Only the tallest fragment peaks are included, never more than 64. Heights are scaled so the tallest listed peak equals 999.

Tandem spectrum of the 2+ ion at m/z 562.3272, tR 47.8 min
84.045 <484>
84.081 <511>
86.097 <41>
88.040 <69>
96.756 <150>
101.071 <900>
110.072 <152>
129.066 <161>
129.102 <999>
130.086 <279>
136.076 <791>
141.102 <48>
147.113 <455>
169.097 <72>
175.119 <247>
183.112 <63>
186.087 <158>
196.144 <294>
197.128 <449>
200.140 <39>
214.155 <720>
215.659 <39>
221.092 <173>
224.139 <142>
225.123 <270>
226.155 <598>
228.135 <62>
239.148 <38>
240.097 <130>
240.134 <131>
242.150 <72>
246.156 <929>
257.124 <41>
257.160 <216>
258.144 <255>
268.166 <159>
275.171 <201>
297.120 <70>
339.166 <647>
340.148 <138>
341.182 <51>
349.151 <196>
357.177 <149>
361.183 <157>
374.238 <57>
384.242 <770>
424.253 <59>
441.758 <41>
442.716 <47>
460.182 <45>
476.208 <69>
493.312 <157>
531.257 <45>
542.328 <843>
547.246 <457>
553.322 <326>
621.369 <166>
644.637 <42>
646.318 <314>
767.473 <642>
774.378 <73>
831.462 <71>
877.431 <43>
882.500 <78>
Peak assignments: 147.113 = y1; 275.171 = y2; 374.238 = y3; 542.328 = y5; 767.473 = y7; 384.242 = y7++; 882.500 = y8; 441.758 = y8++; 242.150 = b2; 357.177 = b3; 129.102 = y1-H2O; 130.086 = y1-NH3; 257.160 = y2-H2O; 258.144 = y2-NH3; 224.139 = b2-H2O; 225.123 = b2-NH3; 339.166 = b3-H2O; 340.148 = b3-NH3; 831.462 = b8-H2O; 101.071 = a1; 214.155 = a2; 553.322 = precursor-H2O++; 141.102 = internal PA-CO; 169.097 = internal PA; 200.140 = internal VQ-CO; 226.155 = internal PK; 228.135 = internal VQ; 268.166 = internal PAV; 341.182 = internal DPK; 493.312 = internal PKPAV; 621.369 = internal PKPAVQ; 84.045 = imm. Q-NH3; 84.081 = imm. K-NH3; 86.097 = imm. L/I; 88.040 = imm. D
Top hit: QIDPKPAVQK
Confidence: 99%
Modified residues: none
Elemental formula: C50H86N14O15
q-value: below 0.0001
Neutral mass: 1122.640 Da
Order taken from the database: Q1-I2, P4-K5, P6-A7
Probably co-isolated: YGQQVADDAR (2+, m/z 561.76): 175.119 = y1; 221.092 = b2; 246.156 = y2; 349.151 = b3; 361.183 = y3; 476.208 = y4; 547.246 = y5; 646.318 = y6; 774.378 = y7

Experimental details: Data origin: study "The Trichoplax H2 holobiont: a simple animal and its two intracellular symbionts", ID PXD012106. Source species: Trichoplax sp. H2. Sample conditions: material: whole animals. The protease used was trypsin. Recorded with HCD fragmentation (instrument: Q Exactive).